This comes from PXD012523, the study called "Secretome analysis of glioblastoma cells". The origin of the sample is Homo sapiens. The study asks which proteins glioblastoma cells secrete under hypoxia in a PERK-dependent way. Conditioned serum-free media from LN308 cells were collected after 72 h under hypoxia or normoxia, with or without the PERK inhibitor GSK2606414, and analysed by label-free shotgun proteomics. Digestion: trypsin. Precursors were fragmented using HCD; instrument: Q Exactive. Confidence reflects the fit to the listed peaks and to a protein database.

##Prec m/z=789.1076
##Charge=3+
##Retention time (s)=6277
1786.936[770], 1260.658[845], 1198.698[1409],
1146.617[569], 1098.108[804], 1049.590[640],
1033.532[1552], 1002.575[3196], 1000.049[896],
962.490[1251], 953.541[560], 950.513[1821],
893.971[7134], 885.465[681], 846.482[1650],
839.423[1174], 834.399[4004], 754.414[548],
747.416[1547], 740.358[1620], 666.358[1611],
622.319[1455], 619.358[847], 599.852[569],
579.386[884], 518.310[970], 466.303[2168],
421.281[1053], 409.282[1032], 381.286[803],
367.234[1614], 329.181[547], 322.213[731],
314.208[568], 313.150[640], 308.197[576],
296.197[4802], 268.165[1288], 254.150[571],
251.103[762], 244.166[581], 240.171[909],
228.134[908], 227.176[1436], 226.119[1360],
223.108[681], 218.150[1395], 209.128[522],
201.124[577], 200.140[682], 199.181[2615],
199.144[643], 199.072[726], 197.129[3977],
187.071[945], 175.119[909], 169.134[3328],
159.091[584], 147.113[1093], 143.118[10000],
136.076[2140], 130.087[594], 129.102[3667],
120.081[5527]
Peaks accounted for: y1 +K (147.113), y2 +A (218.150), y6 (622.319), y8 +PD (834.399), y9 +K (962.490), y10 +A (1033.532), y11 +L (1146.617), y12 +N (1260.658), y17 (1786.936), y17++ (893.971), y18++ +L (950.513), y19++ +V (1000.049), y20++ +V (1049.590), y21++ +P (1098.108), b2 +(+57.02)-LP (268.165), b3 +V (367.234), b4 +V (466.303), b5 +L (579.386), y1-H2O (129.102), y1-NH3 (130.087), y2-H2O (200.140), y2-NH3 (201.124), y3-H2O (329.181), y17-NH3++ (885.465), a1 (143.118), a2 (240.171), int PV-CO (169.134), int PV (197.129), int VV (199.144), int PQ (226.119), int LN (228.134), int PVV (296.197), int PQS (313.150), int PVVL (409.282), imm F (120.081)
Proposed peptide: (+57.02)-LPVVLPQSTLNLAKPDFGAEAK
Confidence: 0.80
Could also be: n/a
Measured neutral mass: 2364.301 Da